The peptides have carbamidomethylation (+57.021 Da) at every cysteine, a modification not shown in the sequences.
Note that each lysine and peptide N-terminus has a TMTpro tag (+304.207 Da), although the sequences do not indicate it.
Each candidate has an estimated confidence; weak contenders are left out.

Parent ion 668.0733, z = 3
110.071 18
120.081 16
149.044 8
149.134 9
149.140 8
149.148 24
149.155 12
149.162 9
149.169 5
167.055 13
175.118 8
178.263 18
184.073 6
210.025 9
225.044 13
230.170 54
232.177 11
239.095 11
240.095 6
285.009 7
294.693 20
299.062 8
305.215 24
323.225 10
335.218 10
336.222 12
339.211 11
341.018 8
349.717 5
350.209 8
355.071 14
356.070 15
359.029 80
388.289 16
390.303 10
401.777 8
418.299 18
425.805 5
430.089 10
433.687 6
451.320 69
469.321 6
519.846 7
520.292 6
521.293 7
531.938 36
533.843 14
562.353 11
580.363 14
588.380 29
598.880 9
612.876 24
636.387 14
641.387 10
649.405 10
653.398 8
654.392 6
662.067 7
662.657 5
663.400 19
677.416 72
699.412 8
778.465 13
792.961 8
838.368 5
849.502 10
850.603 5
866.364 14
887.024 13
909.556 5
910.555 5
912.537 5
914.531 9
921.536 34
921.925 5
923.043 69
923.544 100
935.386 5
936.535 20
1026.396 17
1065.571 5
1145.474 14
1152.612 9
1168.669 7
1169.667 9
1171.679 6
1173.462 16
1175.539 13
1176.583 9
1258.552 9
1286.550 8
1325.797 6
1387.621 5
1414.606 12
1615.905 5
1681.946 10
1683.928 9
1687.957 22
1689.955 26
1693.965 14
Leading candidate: LKSEGTTPEK
Assignment confidence: 99%
Modified residues: only the fixed ones | Formula: C70[13C]21H155N15[15N]6O27 | Calculated monoisotopic mass: 2001.1928 Da | Mass error: +2.6 ppm | Explained intensity: 25% | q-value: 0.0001 | Protein match: Myb-binding protein 1A (Mybbp1a, Q7TPV4) | Residues: 1185-1194 | Measured neutral mass: 2001.198 Da
Peak annotations: 677.416 (y3), 451.320 (y1), 612.876 (b6++), 305.215 (whole tag), 936.535 (y6), 663.400 (b7++), 418.299 (b1), 580.363 (y2), 533.843 (b4++), 778.465 (y4), 562.353 (b5++), 339.211 (y3++), 390.303 (a1), 1152.612 (y8), 792.961 (y9++), 662.067 (parent-H2O+++), 1325.797 (b7), 654.392 (b7-H2O++), 469.321 (b3++), 425.805 (b2++), 850.603 (b2), 1065.571 (y7)

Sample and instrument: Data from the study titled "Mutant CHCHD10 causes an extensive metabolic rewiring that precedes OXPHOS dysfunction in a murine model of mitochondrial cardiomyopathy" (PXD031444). Sample origin: Mus musculus. The sample: material: heart. Proteins were cut into peptides with trypsin. Acquisition details: instrument Orbitrap Fusion Lumos, fragmentation HCD.